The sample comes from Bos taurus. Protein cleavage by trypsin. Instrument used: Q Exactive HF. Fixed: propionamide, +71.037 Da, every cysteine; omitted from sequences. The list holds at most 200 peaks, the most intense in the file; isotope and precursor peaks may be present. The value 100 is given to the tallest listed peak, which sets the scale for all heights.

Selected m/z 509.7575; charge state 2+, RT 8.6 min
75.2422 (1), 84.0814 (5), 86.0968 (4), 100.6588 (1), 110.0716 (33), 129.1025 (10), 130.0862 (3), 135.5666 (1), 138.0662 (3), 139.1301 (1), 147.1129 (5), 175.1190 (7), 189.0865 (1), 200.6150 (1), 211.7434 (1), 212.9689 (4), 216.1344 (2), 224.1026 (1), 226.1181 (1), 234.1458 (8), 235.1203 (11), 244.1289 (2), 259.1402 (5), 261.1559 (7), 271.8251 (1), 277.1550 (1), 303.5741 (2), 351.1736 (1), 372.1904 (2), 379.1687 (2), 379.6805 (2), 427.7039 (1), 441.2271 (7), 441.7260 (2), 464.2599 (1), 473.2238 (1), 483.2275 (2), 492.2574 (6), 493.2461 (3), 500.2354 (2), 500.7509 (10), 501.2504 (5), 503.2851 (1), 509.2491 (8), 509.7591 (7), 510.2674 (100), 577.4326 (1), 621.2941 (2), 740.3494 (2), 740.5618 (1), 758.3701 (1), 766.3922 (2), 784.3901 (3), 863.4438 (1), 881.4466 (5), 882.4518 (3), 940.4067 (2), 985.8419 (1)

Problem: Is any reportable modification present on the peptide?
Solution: No, nothing to report.

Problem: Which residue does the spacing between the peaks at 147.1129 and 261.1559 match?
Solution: The gap amounts to 114.0430; the matching residue is asparagine (N) at residue mass 114.0429.

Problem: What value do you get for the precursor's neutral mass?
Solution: The value is 1017.500 Da, the product of (m/z − 1.00728) and 2.

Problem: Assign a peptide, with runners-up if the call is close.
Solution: HPSGHLENK (confidence 99%)

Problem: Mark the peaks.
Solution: imm. H at 110.0716, b2 at 235.1203, y1-H2O at 129.1025, precursor-H2O²⁺ at 500.7509, precursor²⁺ at 509.7591, y2 at 261.1559, y8²⁺ at 441.2271, internal-PSGHL at 492.2574, precursor-H2O²⁺ isotope at 501.2504, y8 at 881.4466, imm. K-NH3 at 84.0814, y1 at 147.1129, imm. L/I at 86.0968, y1-NH3 at 130.0862, y7 at 784.3901, y8 isotope at 882.4518, b7²⁺ at 379.6805, y8²⁺ isotope at 441.7260, y2-NH3 at 244.1289, b7-H2O at 740.3494, b4 at 379.1687, y3-H2O at 372.1904, y7-H2O at 766.3922, b7 at 758.3701, y8-H2O at 863.4438, y4 at 503.2851, b8-H2O²⁺ at 427.7039

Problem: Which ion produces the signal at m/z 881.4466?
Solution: The peak at m/z 881.4466 is assigned to y8, which represents the last 8 residues (PSGHLENK), charge 1+.

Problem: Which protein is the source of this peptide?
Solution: Alpha-aminoadipic semialdehyde synthase, mitochondrial (AASS, A8E657), residues 846 to 854.

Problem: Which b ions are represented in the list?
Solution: b2, b4 and b7.